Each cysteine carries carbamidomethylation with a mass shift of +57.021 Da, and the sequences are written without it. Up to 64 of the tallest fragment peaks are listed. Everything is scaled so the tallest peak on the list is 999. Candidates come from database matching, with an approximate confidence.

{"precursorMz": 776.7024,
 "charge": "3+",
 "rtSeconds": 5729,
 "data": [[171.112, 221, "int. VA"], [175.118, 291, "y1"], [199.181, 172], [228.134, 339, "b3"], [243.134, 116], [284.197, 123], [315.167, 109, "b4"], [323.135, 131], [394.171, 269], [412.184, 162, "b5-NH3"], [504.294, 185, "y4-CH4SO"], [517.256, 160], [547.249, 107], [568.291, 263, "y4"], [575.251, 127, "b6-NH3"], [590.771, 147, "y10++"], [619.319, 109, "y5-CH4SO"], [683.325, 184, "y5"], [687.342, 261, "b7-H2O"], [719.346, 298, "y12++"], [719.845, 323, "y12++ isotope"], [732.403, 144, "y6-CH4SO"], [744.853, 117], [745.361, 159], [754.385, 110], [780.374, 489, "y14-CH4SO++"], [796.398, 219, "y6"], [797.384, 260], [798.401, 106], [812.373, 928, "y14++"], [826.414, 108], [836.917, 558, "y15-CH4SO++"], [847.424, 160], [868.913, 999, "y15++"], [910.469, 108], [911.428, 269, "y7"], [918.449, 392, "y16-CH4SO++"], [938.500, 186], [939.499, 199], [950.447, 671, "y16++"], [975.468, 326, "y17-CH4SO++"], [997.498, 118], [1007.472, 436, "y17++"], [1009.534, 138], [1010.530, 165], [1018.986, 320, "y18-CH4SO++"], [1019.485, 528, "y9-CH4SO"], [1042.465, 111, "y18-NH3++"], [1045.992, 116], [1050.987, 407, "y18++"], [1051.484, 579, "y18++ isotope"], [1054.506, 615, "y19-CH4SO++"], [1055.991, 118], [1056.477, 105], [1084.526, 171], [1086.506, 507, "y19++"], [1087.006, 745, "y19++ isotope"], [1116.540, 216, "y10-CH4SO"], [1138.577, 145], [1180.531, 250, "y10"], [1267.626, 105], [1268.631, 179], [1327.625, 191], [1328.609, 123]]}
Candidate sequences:
#1 GVASNYLADRTPGDDIDM[Oxidation]FVR - very strong
Modified residues: oxidation on M18; Chemical formula: C99H154N28O35S; Calculated mass: 2327.0852 Da; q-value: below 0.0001; Organism: Bacillus atrophaeus

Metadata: Organism(s): Bacillus atrophaeus ATCC 9372. Recorded for this sample: strain: ATCC 9372; material: spores; extract: SDS-PAGE single band, trypsin digest. Digestion protease: trypsin. MS/MS acquired on Q Exactive HF.